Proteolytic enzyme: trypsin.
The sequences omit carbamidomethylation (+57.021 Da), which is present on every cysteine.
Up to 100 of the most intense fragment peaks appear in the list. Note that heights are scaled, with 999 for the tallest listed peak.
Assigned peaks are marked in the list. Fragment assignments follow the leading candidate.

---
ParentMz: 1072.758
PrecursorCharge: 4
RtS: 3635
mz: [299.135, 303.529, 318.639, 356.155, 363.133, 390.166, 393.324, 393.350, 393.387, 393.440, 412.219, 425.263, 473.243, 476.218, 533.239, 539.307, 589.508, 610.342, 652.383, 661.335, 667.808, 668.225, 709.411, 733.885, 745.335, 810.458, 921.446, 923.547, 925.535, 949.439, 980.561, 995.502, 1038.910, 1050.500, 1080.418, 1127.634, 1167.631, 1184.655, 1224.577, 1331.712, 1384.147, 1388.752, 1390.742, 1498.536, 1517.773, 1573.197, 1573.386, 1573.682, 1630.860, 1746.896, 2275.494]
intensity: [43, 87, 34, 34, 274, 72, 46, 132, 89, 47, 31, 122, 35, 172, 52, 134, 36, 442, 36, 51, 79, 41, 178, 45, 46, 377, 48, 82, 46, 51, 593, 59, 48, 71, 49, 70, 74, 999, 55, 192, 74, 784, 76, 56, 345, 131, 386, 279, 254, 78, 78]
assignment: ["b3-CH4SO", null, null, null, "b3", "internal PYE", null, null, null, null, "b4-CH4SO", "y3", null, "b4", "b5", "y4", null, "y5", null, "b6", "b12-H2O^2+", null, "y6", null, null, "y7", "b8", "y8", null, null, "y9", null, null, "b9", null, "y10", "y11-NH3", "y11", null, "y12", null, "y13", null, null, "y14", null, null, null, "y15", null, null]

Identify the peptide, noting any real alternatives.
SM[+15.9949]QLGKPYETNSAVTAM[+15.9949]SNQENEDLEGFGFGLTVANHIR
Match confidence: confident

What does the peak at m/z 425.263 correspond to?
The ion observed at m/z 425.263 is y3. It represents the last 3 residues (HIR), charge 1+.